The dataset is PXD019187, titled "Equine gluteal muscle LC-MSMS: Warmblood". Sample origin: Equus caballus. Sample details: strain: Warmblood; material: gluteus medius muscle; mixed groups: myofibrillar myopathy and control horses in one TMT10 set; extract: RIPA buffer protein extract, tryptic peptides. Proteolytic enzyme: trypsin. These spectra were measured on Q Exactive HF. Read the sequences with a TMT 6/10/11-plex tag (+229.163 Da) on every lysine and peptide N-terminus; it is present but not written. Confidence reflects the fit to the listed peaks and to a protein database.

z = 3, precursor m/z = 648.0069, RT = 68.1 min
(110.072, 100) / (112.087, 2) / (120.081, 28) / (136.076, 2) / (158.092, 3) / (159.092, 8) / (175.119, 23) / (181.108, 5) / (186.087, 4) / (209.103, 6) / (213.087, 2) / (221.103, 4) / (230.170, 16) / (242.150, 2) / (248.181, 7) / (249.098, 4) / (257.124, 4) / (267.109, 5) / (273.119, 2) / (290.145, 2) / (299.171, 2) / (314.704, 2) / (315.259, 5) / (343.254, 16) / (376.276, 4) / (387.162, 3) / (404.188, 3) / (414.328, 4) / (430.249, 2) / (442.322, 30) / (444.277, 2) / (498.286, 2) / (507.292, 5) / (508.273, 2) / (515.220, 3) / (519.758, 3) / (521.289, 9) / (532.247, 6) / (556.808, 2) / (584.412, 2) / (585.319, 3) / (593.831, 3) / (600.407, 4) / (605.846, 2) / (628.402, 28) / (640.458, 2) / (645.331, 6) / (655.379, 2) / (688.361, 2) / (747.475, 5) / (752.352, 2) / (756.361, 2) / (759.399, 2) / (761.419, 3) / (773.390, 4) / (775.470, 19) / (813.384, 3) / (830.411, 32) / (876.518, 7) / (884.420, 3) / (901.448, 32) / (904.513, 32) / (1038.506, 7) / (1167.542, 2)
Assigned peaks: 110.072 -> Imm-H; 112.087 -> Imm-R-NH3; 120.081 -> Imm-F; 158.092 -> y1-NH3; 159.092 -> Imm-W; 175.119 -> y1; 181.108 -> HA-CO internal; 186.087 -> GQ internal; 209.103 -> HA internal; 230.170 -> intact tag; 242.150 -> QI internal; 249.098 -> EH-H2O internal; 257.124 -> AGQ internal; 267.109 -> EH internal; 273.119 -> y2-NH3; 290.145 -> y2; 299.171 -> GQI internal; 315.259 -> a1; 343.254 -> b1; 387.162 -> y3-NH3; 404.188 -> y3; 414.328 -> a2; 442.322 -> b2; 515.220 -> y4-NH3; 519.758 -> y9 2+; 521.289 -> b6 2+; 532.247 -> y4; 556.808 -> b7 2+; 585.319 -> b8 2+; 600.407 -> a3; 628.402 -> b3; 645.331 -> y5; 747.475 -> a4; 756.361 -> y6-NH3; 773.390 -> y6; 775.470 -> b4; 813.384 -> y7-NH3; 830.411 -> y7; 876.518 -> a5; 884.420 -> y8-NH3; 901.448 -> y8; 904.513 -> b5; 1038.506 -> y9; 1167.542 -> y10
Proposed sequence: LVWFEHAGQIQNDR, probability 99%
PTMs: only the fixed ones | Calculated mass: 1941.0060 Da | Mass error: -3.7 ppm | Cleavages seen: 13 of 13 | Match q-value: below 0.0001 | From protein: Nebulin (NEB, F6U1P4) | Residues: 5483-5496 | Order not fixed by the main ion series: none